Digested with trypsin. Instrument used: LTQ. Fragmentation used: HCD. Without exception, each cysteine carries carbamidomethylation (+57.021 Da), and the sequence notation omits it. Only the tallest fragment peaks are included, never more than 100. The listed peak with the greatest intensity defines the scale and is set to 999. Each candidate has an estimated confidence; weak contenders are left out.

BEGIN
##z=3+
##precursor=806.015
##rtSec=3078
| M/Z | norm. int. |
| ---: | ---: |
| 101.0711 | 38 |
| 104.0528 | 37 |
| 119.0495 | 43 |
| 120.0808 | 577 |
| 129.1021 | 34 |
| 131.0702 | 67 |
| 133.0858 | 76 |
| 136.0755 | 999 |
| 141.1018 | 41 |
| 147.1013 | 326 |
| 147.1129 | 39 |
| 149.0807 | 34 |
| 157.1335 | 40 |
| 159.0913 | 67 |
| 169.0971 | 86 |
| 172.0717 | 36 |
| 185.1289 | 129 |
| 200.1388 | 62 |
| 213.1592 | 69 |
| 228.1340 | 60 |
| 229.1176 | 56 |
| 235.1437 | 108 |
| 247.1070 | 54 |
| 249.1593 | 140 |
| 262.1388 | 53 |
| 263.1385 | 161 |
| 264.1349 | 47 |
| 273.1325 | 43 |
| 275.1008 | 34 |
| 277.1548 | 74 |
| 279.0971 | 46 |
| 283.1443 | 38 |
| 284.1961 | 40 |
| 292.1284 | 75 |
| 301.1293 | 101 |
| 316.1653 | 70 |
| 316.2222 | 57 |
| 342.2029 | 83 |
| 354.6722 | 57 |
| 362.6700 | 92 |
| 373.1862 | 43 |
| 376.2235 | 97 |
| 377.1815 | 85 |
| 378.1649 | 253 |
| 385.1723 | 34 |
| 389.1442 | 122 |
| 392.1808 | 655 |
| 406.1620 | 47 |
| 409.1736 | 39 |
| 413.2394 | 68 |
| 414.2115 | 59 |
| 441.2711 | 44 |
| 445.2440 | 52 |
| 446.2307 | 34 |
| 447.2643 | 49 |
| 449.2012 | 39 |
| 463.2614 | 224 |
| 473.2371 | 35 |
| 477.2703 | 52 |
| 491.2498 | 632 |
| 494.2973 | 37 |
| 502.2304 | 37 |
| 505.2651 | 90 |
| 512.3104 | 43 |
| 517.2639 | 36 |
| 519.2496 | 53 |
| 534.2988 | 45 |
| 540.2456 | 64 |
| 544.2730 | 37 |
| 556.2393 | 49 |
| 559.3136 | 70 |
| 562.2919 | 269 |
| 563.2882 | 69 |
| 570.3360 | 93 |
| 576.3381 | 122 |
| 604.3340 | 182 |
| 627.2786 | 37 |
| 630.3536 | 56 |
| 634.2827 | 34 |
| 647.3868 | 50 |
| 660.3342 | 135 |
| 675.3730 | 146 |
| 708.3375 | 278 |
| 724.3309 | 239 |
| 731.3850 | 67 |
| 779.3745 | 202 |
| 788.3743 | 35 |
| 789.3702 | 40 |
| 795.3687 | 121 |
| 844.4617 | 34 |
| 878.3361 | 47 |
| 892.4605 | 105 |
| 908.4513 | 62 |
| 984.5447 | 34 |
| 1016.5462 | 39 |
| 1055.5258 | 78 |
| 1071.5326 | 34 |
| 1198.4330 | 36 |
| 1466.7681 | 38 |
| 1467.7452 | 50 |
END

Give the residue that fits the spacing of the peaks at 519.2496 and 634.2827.
Observed 115.0331, residue mass 115.0269, matched to aspartate (D).

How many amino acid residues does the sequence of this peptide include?
20 amino acid residues.

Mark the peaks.
101.0711: a1, 104.0528: M immonium, 120.0808: F immonium, 129.1021: y1-H2O, 136.0755: Y immonium, 147.1129: y1, 262.1388: y2, 264.1349: a2, 275.1008: b2-NH3, 292.1284: b2, 316.1653: int PAF, 362.6700: y6^2+, 389.1442: b3-NH3, 409.1736: y3, 445.2440: int YIAP, 502.2304: b4-NH3, 519.2496: b4, 556.2393: y4, 627.2786: y5, 634.2827: b5, 660.3342: y6-CH4SO, 724.3309: y6, 795.3687: y7, 878.3361: b7-NH3, 908.4513: y8, 1198.4330: b10

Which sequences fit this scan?
QYNLDNM[Oxidation]MDGFYIAPAFM[Oxidation]DK 0.90 or QYNLDNMM[Oxidation]DGFYIAPAFM[Oxidation]DK 0.05

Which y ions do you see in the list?
y1, y2, y3, y4, y5, y6, y7 and y8.